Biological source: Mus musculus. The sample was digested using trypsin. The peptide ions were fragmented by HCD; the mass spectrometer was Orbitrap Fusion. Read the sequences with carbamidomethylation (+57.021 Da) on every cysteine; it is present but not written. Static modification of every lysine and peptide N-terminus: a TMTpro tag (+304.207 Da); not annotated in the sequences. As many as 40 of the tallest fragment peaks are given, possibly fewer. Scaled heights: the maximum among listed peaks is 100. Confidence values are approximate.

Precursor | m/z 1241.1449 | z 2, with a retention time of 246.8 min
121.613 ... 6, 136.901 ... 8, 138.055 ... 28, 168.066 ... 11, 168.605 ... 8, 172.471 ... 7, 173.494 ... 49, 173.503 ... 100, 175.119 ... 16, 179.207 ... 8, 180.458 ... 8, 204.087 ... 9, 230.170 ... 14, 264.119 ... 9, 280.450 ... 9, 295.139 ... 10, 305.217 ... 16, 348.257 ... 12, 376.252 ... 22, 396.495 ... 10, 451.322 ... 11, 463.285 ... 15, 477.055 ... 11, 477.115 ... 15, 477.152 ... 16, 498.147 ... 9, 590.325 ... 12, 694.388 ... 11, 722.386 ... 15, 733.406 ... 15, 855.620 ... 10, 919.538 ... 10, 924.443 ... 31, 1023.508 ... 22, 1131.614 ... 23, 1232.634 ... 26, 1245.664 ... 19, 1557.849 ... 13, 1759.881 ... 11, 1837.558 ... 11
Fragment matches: y(1) +R (175.119), y(5) (590.325), y(10) (1131.614), y(11) +N (1245.664), y(14) +VNV (1557.849), y(16) +SD (1759.881), b(1) +A (376.252), b(2) +S (463.285), b(4) +CV (722.386), b(6) +SD (924.443), b(7) +V (1023.508), a(1) (348.257), a(4) (694.388), precursor-NH3++ (1232.634), cleaved tag (305.217)
Top candidate: ASCVSDVNVNPTMVISNTLR
Certainty: strong
Close rivals: none found
Calculated mass: 2480.2688 Da
Precursor error: +2.6 ppm
Intensity explained: 40%
Observed mass: 2480.275 Da